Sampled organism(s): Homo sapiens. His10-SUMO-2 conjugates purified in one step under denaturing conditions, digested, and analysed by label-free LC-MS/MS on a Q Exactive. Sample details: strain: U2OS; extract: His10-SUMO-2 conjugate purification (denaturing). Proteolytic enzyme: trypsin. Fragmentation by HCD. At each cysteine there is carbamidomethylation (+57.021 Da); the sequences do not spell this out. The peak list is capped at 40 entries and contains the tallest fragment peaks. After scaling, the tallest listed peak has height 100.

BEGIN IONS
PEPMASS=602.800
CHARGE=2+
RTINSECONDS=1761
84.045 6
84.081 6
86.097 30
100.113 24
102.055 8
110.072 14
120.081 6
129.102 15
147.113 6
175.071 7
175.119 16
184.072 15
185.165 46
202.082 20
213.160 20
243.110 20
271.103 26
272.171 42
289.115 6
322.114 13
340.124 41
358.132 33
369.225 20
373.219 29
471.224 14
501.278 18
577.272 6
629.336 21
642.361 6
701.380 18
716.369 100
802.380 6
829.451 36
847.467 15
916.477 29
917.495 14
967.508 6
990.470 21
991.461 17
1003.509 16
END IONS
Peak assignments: [(175.119, "y1"), (272.171, "y2"), (373.219, "y3"), (501.278, "y4"), (629.336, "y5"), (716.369, "y6"), (829.451, "y7"), (916.477, "y8"), (1003.509, "y9"), (202.082, "b2"), (289.115, "b3"), (184.072, "b2-H2O"), (271.103, "b3-H2O"), (358.132, "b4-H2O"), (471.224, "b5-H2O"), (175.071, "int SS"), (84.045, "Q-NH3 immonium"), (86.097, "L/I immonium")]
Likeliest peptide: [+43.0058]-GTSSLSQQTPR
Est. probability: 99%
Monoisotopic mass: 1203.5844 Da
Matched intensity: 57%
Cleavages seen: 9 of 10
Source protein: TGF-beta-activated kinase 1 and MAP3K7-binding protein 2 (TAB2, Q9NYJ8)
Residues: 163-173